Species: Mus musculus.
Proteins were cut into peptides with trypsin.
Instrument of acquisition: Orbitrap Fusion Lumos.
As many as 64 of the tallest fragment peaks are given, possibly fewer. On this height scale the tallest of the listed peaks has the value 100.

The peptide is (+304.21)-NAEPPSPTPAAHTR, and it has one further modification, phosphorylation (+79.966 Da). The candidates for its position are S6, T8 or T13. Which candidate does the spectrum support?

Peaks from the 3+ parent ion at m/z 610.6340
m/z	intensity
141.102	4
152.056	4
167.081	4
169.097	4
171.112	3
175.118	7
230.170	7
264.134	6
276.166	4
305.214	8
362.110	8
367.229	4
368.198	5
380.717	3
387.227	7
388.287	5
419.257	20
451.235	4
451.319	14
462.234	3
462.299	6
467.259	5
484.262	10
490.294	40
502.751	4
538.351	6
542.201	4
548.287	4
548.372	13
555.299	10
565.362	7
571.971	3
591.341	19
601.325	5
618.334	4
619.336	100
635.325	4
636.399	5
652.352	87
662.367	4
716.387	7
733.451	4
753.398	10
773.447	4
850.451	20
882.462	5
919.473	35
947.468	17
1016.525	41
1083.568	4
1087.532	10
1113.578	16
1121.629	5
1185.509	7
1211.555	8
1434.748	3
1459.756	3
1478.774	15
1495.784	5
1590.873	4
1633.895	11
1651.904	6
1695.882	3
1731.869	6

The site that agrees with y7 at 753.398 and y8 at 850.451 is S6 and not T8. When tested against y6 at 652.352, y7 at 753.398 and y8 at 850.451, the placement at S6 holds and the placement at T13 does not. The modification is assigned to S6: (+304.21)-NAEPPS(+79.97)PTPAAHTR.

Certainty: 99%
Peak identities: 141.102 int(PA-CO), 169.097 int(PA), 175.118 y1, 276.166 y2, 305.214 cleaved tag, 362.110 int(PPS(+79.97)), 368.198 y7-H2O²⁺, 419.257 b1, 462.299 a2, 484.262 y4, 490.294 b2, 555.299 y5, 591.341 a3, 601.325 b3-H2O, 619.336 b3, 635.325 y6-NH3, 652.352 y6, 716.387 b4, 753.398 y7, 850.451 y8, 882.462 b6-H3PO4, 919.473 y9-H3PO4, 1016.525 y10-H3PO4, 1113.578 y11-H3PO4, 1211.555 y11